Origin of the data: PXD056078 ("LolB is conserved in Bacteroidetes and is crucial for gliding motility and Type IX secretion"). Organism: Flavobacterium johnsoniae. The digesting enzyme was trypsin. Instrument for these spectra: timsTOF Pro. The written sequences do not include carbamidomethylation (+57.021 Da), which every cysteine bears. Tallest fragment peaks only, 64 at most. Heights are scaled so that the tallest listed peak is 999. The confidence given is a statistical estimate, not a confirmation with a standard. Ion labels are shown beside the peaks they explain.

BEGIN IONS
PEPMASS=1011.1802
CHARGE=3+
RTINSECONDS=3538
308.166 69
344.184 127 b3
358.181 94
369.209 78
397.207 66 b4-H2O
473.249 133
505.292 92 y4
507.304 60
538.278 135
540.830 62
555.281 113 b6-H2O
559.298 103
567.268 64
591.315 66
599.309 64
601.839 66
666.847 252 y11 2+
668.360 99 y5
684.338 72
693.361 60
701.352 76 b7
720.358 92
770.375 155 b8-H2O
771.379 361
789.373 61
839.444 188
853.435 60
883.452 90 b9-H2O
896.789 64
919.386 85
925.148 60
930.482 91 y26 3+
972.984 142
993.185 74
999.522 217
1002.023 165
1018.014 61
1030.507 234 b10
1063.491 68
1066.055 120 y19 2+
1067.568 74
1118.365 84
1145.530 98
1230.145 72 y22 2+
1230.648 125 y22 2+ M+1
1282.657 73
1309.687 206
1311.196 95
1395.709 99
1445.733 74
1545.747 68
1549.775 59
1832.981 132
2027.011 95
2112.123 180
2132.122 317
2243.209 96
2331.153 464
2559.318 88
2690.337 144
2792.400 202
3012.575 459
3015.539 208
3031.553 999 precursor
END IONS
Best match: ELTAGTQSIEGLGDITIMGLYTVYETKK, fairly confident
Formula: C134H219N31O46S
Monoisotopic mass: 3030.5471 Da
Intensity explained: 31%
Bonds covered: 9 of 27
Neutral mass: 3030.519 Da